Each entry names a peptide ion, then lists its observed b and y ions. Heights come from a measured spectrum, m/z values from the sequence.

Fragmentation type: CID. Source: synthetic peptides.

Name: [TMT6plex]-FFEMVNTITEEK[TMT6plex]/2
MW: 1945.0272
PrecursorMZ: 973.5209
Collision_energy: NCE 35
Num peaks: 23
376.276 50 y1
377.239 40 b1
505.318 43 y2
524.307 34 b2
634.361 29 y3
647.350 2 y9(2+)
653.350 87 b3
735.409 83 y4
784.390 65 b4
848.493 42 y5
883.459 84 b5
949.540 46 y6
997.501 31 b6
1063.583 100 y7
1098.549 29 b7
1162.652 60 y8
1211.633 28 b8
1293.692 70 y9
1312.681 15 b9
1422.735 34 y10
1441.724 20 b10
1569.803 40 y11
1570.766 64 b11

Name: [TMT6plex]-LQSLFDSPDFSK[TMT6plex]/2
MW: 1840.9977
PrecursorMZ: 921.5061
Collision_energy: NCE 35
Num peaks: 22
343.254 8 b1
376.276 7 y1
463.308 8 y2
471.313 14 b2
558.345 14 b3
610.376 65 y3
671.429 21 b4
725.403 7 y4
818.497 18 b5
822.456 27 y5
909.488 76 y6
933.524 100 b6
1020.556 20 b7
1024.515 16 y7
1117.609 1 b8
1171.583 24 y8
1232.636 43 b9
1284.667 7 y9
1371.699 12 y10
1379.704 4 b10
1466.736 3 b11
1499.758 6 y11

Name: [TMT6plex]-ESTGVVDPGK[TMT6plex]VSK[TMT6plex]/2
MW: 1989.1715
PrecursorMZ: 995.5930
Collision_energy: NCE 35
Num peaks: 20
359.213 1 b1
376.276 2 y1
463.308 2 y2
537.358 12 y6(2+)
547.292 2 b3
562.376 2 y3
604.314 2 b4
703.382 5 b5
802.451 5 b6
807.959 1 b12(2+)
816.490 3 y12(2+)
917.478 94 b7
919.634 5 y4
1073.708 100 y6
1188.735 5 y7
1287.804 2 y8
1428.810 1 b10
1443.894 1 y10
1527.878 1 b11
1631.973 1 y12

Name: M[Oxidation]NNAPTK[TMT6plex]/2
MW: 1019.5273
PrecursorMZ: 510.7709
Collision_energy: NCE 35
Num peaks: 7
262.086 6 b2
376.129 14 b3
447.166 72 b4
477.323 2 y2
574.376 100 y3
645.413 19 y4
759.456 7 y5

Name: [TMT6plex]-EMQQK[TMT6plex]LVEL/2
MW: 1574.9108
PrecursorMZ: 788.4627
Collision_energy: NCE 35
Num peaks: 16
359.213 7 b1
490.253 4 b2
543.840 1 y7(2+)
552.318 35 b5(2+)
608.860 50 b6(2+)
609.360 18 y8(2+)
618.312 5 b3
658.394 89 b7(2+)
722.915 100 b8(2+)
746.370 5 b4
830.555 5 y5
958.613 4 y6
1086.672 5 y7
1103.628 1 b5
1216.712 2 b6
1217.713 7 y8

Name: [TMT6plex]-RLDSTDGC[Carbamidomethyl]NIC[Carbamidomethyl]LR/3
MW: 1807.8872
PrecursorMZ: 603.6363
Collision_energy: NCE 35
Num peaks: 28
175.119 1 y1
193.639 2 b1(2+)
288.203 2 y2
307.695 47 b3(2+)
351.211 2 b4(2+)
386.271 1 b1
401.735 3 b5(2+)
448.234 8 y3
459.248 100 b6(2+)
487.759 3 b7(2+)
499.355 2 b2
504.223 1 y8(2+)
554.747 4 y9(2+)
561.318 9 y4
567.774 16 b8(2+)
614.382 2 b3
624.796 12 b9(2+)
675.361 8 y5
681.338 5 b10(2+)
712.319 1 y12(2+)
761.353 9 b11(2+)
817.895 5 b12(2+)
835.391 3 y6
892.413 35 y7
917.489 2 b6
1007.440 2 y8
1108.487 1 y9
1195.519 10 y10

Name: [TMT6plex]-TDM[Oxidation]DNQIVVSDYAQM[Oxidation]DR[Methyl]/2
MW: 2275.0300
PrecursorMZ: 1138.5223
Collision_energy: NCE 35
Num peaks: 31
331.218 2 b1
446.245 49 b2
451.197 2 y3
579.255 6 y4
593.280 4 b3
607.280 2 y10(2+)
650.293 9 y5
708.307 70 b4
727.851 3 y12(2+)
813.356 95 y6
822.350 9 b5
915.904 6 y15(2+)
928.383 16 y7
950.409 25 b6
1015.415 49 y8
1063.493 100 b7
1114.483 49 y9
1162.561 42 b8
1213.552 38 y10
1261.630 59 b9
1326.636 10 y11
1348.662 11 b10
1454.694 9 y12
1463.689 84 b11
1568.737 81 y13
1626.752 8 b12
1683.764 7 y14
1697.789 8 b13
1825.848 6 b14
1830.800 21 y15
1945.827 1 y16

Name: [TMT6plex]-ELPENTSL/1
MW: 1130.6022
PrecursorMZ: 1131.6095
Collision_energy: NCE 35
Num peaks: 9
359.213 30 b1
472.297 100 b2
569.350 6 b3
660.320 39 y6
698.392 45 b4
773.404 31 y7
812.435 53 b5
913.483 62 b6
1000.515 65 b7

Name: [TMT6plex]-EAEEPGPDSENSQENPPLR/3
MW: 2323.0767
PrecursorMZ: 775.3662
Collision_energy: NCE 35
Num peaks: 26
359.213 3 b1
385.256 5 y3
430.250 2 b2
470.746 2 y8(2+)
482.309 100 y4
559.292 14 b3
592.289 1 y10(2+)
596.352 16 y5
688.335 70 b4
693.318 4 y12(2+)
725.394 11 y6
741.845 6 y13(2+)
785.388 1 b5
818.882 21 y15(2+)
842.409 7 b6
853.453 4 y7
883.403 2 y16(2+)
940.485 4 y8
947.924 1 y17(2+)
1054.489 10 b8
1141.521 2 b9
1270.602 7 y11
1384.607 4 b11
1385.629 1 y12
1471.639 3 b12
1842.783 4 b15

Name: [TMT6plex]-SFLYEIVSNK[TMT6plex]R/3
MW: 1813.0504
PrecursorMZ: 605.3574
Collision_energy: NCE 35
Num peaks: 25
175.119 3 y1
266.692 1 y2(2+)
317.202 4 b1
323.714 3 y3(2+)
367.230 4 y4(2+)
416.764 5 y5(2+)
464.271 12 b2
473.306 100 y6(2+)
532.377 2 y2
537.827 4 y7(2+)
577.355 30 b3
619.359 11 y8(2+)
646.420 2 y3
675.901 14 y9(2+)
733.452 11 y4
740.418 16 b4
749.435 15 y10(2+)
820.477 25 b10(2+)
832.520 9 y5
869.461 70 b5
945.604 3 y6
982.545 22 b6
1081.613 6 b7
1237.710 1 y8
1282.688 1 b9

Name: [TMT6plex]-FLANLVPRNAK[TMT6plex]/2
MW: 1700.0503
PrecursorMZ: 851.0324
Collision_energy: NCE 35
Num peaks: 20
376.276 28 y1
377.239 41 b1
447.313 6 y2
490.323 38 b2
561.360 31 b3
570.856 6 y8(2+)
627.880 3 b9(2+)
663.398 16 b10(2+)
675.403 47 b4
717.457 9 y4
788.487 75 b5
814.510 100 y5
887.555 69 b6
913.578 34 y6
984.608 3 b7
1026.662 16 y7
1140.709 41 b8
1211.742 38 y9
1324.826 28 y10
1325.789 25 b10

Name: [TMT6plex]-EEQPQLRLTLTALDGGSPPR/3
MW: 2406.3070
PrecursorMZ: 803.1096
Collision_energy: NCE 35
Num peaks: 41
272.172 1 y2
343.167 6 y7(2+)
359.213 7 b1
369.224 6 y3
456.257 2 y4
485.751 3 y10(2+)
488.255 11 b2
513.278 4 y5
542.293 4 y11(2+)
555.809 9 b7(2+)
570.299 97 y6
612.351 5 b8(2+)
616.314 19 b3
649.359 2 y13(2+)
662.875 5 b9(2+)
685.326 7 y7
713.367 15 b4
719.417 13 b10(2+)
727.410 3 y14(2+)
769.941 48 b11(2+)
783.952 94 y15(2+)
805.459 5 b12(2+)
841.425 9 b5
847.981 5 y16(2+)
862.001 8 b13(2+)
869.448 7 y9
896.507 21 y17(2+)
919.515 100 b14(2+)
948.025 4 b15(2+)
954.509 5 b6
960.537 23 y18(2+)
970.495 10 y10
976.536 11 b16(2+)
1020.052 27 b17(2+)
1025.058 13 y19(2+)
1068.578 1 b18(2+)
1083.579 7 y11
1117.105 16 b19(2+)
1184.627 7 y12
1223.695 2 b8
1297.711 6 y13

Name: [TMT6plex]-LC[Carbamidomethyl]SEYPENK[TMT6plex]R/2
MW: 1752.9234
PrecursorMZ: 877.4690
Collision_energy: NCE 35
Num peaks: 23
343.254 19 b1
436.761 3 y5(2+)
503.285 16 b2
518.293 7 y6(2+)
532.377 10 y2
582.814 5 y7(2+)
590.317 10 b3
626.330 4 y8(2+)
646.420 59 y3
706.346 18 y9(2+)
719.360 100 b4
775.462 10 y4
790.413 35 b9(2+)
872.515 9 y5
882.423 21 b5
979.476 4 b6
1035.578 65 y6
1108.518 45 b7
1164.621 9 y7
1222.561 7 b8
1251.653 26 y8
1411.684 30 y9
1579.819 18 b9

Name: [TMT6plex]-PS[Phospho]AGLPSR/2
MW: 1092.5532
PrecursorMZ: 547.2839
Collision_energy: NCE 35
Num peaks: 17
175.119 17 y1
262.151 4 y2
265.158 2 y5(2+)
300.677 3 y6(2+)
327.223 2 b1
359.204 69 y3
384.176 2 y7(2+)
472.288 18 y4
494.221 30 b2
529.309 100 y5
565.258 8 b3
600.346 88 y6
622.280 18 b4
735.364 58 b5
767.345 7 y7
832.417 5 b6
919.449 11 b7